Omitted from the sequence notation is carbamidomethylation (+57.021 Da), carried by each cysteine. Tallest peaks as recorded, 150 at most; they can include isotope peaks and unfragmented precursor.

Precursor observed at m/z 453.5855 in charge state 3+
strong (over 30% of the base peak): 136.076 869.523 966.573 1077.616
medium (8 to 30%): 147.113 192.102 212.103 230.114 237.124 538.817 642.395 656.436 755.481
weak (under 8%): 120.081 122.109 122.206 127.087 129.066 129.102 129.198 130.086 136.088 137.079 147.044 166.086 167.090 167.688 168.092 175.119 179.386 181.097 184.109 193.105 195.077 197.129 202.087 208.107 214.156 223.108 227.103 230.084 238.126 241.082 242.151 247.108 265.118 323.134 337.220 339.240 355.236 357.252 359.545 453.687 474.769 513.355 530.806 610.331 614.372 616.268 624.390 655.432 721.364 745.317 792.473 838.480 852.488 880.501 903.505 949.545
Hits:
1) YTQPNLERPIK	confident, 99%
Modifications: none; Formula: C61H99N17O18; Calculated monoisotopic mass: 1357.7354 Da; Error: -0.5 ppm; Share of listed intensity explained: 73%; Backbone bonds with an ion: 8 of 10; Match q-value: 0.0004; Measured neutral mass: 1357.735 Da; Stretches of unproven order: Y1-T2, P9-I10
Ion assignments: y1-H2O = 129.102, y1-NH3 = 130.086, immonium Y = 136.076, immonium Y iso1 = 137.079, y1 = 147.113, int. PN-CO = 184.109, int. PN = 212.103, int. TQ = 230.114, a2 = 237.124, a2 iso1 = 238.126, b2-H2O = 247.108, b2 = 265.118, y3-H2O = 339.240, y3 = 357.252, y4 = 513.355, y9-H2O 2+ = 538.817, int. PNLER = 610.331, y5-H2O = 624.390, y5 = 642.395, y6 = 755.481, y7-NH3 = 852.488, y7 = 869.523, y8-NH3 = 949.545, y8 = 966.573, y9-NH3 = 1077.616

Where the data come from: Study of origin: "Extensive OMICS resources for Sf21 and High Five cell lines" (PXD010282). Organisms in this study: Spodoptera frugiperda and Trichoplusia ni. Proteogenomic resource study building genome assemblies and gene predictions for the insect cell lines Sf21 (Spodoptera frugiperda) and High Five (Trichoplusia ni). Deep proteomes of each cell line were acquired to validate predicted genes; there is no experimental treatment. The sample: strain: High Five; material: cells; extract: tryptic peptides, high pH reversed-phase prefractionated; method: MaxQuant Andromeda peak list, HCD FTMS. The protease here was trypsin. Where isotope peaks gave a fragment's charge, it was converted to its singly charged m/z.